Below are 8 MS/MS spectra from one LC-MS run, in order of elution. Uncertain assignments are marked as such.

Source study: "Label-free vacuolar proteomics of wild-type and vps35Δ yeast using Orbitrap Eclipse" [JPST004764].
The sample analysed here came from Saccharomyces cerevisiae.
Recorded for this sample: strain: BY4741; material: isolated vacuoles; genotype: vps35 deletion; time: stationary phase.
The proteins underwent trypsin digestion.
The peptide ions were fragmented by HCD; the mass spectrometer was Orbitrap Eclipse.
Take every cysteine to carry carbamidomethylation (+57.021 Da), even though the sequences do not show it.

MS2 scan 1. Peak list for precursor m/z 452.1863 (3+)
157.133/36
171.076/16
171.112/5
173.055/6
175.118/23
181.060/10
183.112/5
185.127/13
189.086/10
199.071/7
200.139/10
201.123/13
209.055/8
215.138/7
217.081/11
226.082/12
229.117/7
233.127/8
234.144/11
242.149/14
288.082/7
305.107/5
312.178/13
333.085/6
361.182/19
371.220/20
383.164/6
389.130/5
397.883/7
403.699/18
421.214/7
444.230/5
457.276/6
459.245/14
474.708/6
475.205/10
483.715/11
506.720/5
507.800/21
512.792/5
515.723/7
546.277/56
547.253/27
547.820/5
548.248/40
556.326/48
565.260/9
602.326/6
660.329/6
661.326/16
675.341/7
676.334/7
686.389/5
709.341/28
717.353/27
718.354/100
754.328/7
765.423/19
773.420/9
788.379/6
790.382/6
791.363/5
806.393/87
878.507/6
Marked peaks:
175.118  y1
312.178  y2
459.245  y3
546.277  y4
709.341  y5
806.393  y6
403.699  y6²⁺
483.715  y7²⁺
217.081  b2
389.130  b4
788.379  y6-H2O
474.708  y7-H2O²⁺
475.205  y7-NH3²⁺
199.071  b2-H2O
189.086  a2
288.082  int(DGD)
333.085  int(GDC)
Peptide call: TDGDCPYSFHR
How sure: confident
Molecular formula: C57H79N17O20S | Monoisotopic mass: 1353.5408 Da | Bond coverage: 8 of 10 | Taxon: Saccharomyces cerevisiae | Neutral mass: 1353.537 Da
Likely co-fragmented peptide: ALGIADGER (2+), giving b2 185.127, b3 242.149, y3 361.182, y6 660.329, y7 717.353

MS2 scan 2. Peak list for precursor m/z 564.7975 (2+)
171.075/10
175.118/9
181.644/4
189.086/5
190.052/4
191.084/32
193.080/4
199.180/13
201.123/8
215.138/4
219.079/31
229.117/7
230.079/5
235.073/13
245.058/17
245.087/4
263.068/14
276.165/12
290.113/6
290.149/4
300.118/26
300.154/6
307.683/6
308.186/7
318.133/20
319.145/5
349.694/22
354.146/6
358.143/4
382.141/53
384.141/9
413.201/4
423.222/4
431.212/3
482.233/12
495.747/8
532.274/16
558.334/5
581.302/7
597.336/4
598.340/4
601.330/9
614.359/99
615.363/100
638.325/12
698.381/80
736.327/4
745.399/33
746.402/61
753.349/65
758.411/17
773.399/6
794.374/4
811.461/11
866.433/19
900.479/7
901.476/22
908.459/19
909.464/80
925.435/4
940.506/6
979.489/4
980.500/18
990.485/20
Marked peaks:
175.118  y1
276.165  y2
601.330  y5
698.381  y6
349.694  y6²⁺
811.461  y7
940.506  y8
189.086  b2
431.212  b4
171.075  b2-H2O
300.118  b3-H2O
413.201  b4-H2O
Peptide call: STELPPIDTR
How sure: confident
Molecular formula: C48H81N13O18 | Monoisotopic mass: 1127.5823 Da | Bond coverage: 6 of 9 | Taxon: Saccharomyces cerevisiae | Neutral mass: 1127.580 Da
Likely co-fragmented peptide: M(+15.99)AYMPTQLR (2+), giving b2 219.079, b3 382.141, y5 614.359, y6 745.399, y7 908.459

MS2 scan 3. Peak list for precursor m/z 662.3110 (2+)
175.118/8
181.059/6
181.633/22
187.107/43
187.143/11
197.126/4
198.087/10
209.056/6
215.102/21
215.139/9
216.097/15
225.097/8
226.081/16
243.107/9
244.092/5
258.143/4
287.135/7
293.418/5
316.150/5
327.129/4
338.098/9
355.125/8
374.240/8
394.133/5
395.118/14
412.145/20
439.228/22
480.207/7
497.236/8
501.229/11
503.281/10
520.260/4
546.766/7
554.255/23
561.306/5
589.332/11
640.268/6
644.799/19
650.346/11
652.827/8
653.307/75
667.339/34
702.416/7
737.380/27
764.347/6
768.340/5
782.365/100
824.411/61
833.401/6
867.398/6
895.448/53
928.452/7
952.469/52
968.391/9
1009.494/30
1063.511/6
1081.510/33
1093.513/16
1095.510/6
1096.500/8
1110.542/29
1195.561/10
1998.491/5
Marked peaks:
175.118  y1
439.228  y3
554.255  y4
667.339  y5
782.365  y6
895.448  y7
952.469  y8
1081.510  y9
1195.561  y10
243.107  b2
764.347  y6-H2O
1063.511  y9-H2O
225.097  b2-H2O
226.081  b2-NH3
355.125  b3-NH3
412.145  b4-NH3
653.307  prec-H2O²⁺
216.097  int(NE-CO)
244.092  int(NE)
Peptide call: QNEGIDLDTYR
How sure: confident
Molecular formula: C55H86N16O22 | Monoisotopic mass: 1322.6103 Da | Bond coverage: 9 of 10 | Taxon: Saccharomyces cerevisiae | Neutral mass: 1322.607 Da

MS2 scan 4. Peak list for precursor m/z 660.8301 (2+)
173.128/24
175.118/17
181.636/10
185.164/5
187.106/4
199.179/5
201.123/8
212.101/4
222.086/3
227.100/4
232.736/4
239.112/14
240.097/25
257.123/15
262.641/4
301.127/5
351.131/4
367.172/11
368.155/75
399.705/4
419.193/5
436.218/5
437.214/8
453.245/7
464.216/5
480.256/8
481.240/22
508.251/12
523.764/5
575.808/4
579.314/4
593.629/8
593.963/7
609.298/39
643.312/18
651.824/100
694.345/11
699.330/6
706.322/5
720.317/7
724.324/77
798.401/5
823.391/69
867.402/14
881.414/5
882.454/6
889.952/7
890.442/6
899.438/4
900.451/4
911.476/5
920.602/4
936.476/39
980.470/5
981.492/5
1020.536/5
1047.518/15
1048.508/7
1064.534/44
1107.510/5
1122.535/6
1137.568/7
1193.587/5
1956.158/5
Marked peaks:
175.118  y1
437.214  y3
508.251  y4
609.298  y5
724.324  y6
823.391  y7
936.476  y8
1064.534  y9
257.123  b2
1047.518  y9-NH3
523.764  y9-H2O²⁺
239.112  b2-H2O
240.097  b2-NH3
367.172  b3-H2O
368.155  b3-NH3
480.256  b4-H2O
481.240  b4-NH3
694.345  b6-H2O
651.824  prec-H2O²⁺
Peptide call: QQQLVDTAFDR
How sure: confident
Molecular formula: C56H89N17O20 | Monoisotopic mass: 1319.6470 Da | Bond coverage: 8 of 10 | Taxon: Saccharomyces cerevisiae | Neutral mass: 1319.646 Da

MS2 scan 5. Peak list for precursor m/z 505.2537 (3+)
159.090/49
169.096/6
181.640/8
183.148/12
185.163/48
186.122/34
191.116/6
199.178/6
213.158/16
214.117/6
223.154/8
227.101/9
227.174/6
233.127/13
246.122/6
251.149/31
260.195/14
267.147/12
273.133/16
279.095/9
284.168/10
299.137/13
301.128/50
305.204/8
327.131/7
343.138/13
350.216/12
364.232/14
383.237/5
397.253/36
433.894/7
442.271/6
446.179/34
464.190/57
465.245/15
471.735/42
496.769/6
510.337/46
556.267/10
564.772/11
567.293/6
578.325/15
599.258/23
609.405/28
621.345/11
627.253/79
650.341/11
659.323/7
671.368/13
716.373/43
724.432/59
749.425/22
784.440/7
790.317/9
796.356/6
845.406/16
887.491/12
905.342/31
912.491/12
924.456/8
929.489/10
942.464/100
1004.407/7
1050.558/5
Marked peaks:
260.195  y2
397.253  y3
510.337  y4
609.405  y5
305.204  y5²⁺
724.432  y6
887.491  y7
1050.558  y8
301.128  b2
464.190  b3
627.253  b4
790.317  b5
905.342  b6
1004.407  b7
446.179  b3-H2O
273.133  a2
599.258  a4
350.216  int(VLH)
364.232  int(LHL)
465.245  int(DVLH)
Peptide call: HYYYYDVLHLK
How sure: confident
Molecular formula: C75H100N16O18 | Monoisotopic mass: 1512.7402 Da | Bond coverage: 8 of 10 | Taxon: Saccharomyces cerevisiae | Neutral mass: 1512.739 Da

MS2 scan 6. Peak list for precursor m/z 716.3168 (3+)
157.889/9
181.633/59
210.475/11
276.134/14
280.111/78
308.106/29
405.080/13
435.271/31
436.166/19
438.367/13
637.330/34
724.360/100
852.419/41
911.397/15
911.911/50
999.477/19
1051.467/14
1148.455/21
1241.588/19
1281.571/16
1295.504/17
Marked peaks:
435.271  y3
637.330  y5
724.360  y6
852.419  y7
1241.588  y11
308.106  b2
436.166  b3
1148.455  b10
911.911  y16-NH3²⁺
280.111  a2
276.134  int(FQ)
Peptide call: CFQEGHFGANFQSSDFIR
How sure: probable
Molecular formula: C95H131N27O29S | Monoisotopic mass: 2145.9327 Da | Bond coverage: 8 of 17 | Taxon: Saccharomyces cerevisiae | Neutral mass: 2145.929 Da

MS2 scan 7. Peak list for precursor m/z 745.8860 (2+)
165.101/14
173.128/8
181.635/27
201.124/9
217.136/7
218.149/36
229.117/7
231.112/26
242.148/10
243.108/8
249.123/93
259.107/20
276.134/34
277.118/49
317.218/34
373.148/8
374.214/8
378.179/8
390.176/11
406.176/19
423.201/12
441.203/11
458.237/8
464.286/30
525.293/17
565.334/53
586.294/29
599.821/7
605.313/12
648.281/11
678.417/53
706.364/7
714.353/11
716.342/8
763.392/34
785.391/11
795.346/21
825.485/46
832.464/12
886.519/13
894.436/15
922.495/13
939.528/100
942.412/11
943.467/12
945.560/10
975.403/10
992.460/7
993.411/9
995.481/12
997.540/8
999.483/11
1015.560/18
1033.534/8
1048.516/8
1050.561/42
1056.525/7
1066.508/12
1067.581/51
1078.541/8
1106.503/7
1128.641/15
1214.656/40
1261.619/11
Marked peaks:
218.149  y2
317.218  y3
464.286  y4
565.334  y5
678.417  y6
825.485  y7
939.528  y8
1067.581  y9
1214.656  y10
277.118  b2
201.124  y2-NH3
922.495  y8-NH3
1050.561  y9-NH3
525.293  y9-H2O²⁺
259.107  b2-H2O
406.176  b3-H2O
648.281  b5-H2O
795.346  b6-H2O
249.123  a2
243.108  int(QN)
276.134  int(FQ)
390.176  int(FQN)
423.201  int(FFQ)
Peptide call: EFFQNFLTFVAK
How sure: confident
Molecular formula: C74H103N15O18 | Monoisotopic mass: 1489.7606 Da | Bond coverage: 9 of 11 | Taxon: Saccharomyces cerevisiae | Neutral mass: 1489.757 Da
Likely co-fragmented peptide: EKEEFQDSILEDLDLLGIK (3+), giving y8 886.519, b8 993.411, y9 1015.560, b9 1106.503

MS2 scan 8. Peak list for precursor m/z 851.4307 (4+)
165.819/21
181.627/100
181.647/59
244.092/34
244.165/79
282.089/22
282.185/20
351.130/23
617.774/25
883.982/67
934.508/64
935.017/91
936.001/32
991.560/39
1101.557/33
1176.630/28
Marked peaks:
244.165  y2
883.982  y15²⁺
934.508  y16²⁺
1176.630  y20²⁺
244.092  b2
935.017  y16²⁺ isotope
Peptide call: NENYGTITSANEQITPVIFHNLIMDMVLPK
How sure: possible
Neutral mass: 3401.694 Da